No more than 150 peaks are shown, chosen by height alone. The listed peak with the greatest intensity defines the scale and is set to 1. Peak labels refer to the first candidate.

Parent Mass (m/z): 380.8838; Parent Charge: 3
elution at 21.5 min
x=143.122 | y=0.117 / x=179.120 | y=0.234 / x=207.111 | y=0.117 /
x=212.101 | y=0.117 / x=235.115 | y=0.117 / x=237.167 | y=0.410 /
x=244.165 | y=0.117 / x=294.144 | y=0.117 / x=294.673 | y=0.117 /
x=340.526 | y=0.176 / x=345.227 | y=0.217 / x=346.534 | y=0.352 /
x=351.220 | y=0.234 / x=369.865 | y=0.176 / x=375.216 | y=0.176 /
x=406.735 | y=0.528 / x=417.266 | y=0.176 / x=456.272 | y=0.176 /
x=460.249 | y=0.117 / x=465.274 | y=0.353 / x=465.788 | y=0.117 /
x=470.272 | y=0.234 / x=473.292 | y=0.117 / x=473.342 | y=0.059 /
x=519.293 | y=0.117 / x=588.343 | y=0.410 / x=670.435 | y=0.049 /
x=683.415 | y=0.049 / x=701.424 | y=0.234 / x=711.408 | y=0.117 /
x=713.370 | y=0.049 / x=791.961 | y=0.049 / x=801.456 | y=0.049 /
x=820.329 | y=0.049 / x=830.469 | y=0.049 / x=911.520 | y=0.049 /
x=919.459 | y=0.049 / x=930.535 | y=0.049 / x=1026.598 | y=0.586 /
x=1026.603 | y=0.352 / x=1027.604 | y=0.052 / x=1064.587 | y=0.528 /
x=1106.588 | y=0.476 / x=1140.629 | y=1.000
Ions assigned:
m/z 237.167: y4 2+
m/z 588.343: y5 +D
m/z 294.673: y5 2+
m/z 701.424: y6 +L
m/z 351.220: y6 2+
m/z 830.469: y7 +E
m/z 465.274: y8 2+ +V
m/z 1026.598: y9 +P
m/z 212.101: b2 +NP
m/z 683.415: y6-H2O
m/z 406.735: y7-H2O 2+
m/z 911.520: y8-H2O
m/z 456.272: y8-H2O 2+
m/z 294.144: b3-NH3
m/z 1140.629: prec
m/z 1027.604: y9 isotope
Candidate: NPVELDGLRK
Confidence: 99%
Mods: none
Formula: C49H85N15O16
Calculated monoisotopic mass: 1139.6299 Da
Mass error: -0.3 ppm
Intensity explained: 50%
Bond coverage: 6 of 9
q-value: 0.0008

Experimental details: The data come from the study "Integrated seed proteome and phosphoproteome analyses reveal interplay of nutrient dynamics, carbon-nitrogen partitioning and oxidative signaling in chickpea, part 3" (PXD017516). In terms of species, the sample is from Cicer arietinum. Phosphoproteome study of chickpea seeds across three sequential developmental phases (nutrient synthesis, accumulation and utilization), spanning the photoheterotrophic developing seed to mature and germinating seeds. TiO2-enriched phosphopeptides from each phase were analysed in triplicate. Digested with trypsin. Acquisition was done on TripleTOF 6600.